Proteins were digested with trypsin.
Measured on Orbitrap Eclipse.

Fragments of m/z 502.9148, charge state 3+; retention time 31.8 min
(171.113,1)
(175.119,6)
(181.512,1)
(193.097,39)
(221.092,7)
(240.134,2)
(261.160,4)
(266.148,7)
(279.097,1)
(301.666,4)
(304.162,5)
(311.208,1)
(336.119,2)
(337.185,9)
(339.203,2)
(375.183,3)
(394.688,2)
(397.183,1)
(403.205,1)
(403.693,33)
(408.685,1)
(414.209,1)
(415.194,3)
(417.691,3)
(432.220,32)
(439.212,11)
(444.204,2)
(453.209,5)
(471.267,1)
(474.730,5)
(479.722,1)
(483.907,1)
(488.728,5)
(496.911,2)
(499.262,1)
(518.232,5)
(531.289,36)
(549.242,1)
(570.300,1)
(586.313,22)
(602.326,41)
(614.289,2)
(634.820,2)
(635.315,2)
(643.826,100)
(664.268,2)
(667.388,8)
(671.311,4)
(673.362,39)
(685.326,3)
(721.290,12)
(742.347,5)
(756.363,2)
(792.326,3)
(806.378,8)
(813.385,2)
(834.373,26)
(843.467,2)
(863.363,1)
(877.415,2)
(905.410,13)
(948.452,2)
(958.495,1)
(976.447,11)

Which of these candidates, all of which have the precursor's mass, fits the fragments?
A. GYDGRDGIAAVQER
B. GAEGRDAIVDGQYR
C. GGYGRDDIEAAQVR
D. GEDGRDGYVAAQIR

Candidate A, GYDGRDGIAAVQER. Count of matched b and y ions: 24 for A, 1 for B, 6 for C and 1 for D.

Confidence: 0.99
Peak identities:
175.119 y1
304.162 y2
432.220 y3
531.289 y4
266.148 y4++
602.326 y5
301.666 y5++
673.362 y6
337.185 y6++
843.467 y8
958.495 y9
586.313 y11++
643.826 y12++
483.907 y13+++
221.092 b2
336.119 b3
549.242 b5
664.268 b6
721.290 b7
834.373 b8
417.691 b8++
905.410 b9
453.209 b9++
976.447 b10
488.728 b10++
414.209 y3-H2O
415.194 y3-NH3
634.820 y12-H2O++
635.315 y12-NH3++
408.685 b8-H2O++
444.204 b9-H2O++
479.722 b10-H2O++
193.097 a2
806.378 a8
877.415 a9
948.452 a10
496.911 precursor-H2O+++
171.113 internal GI
279.097 internal YD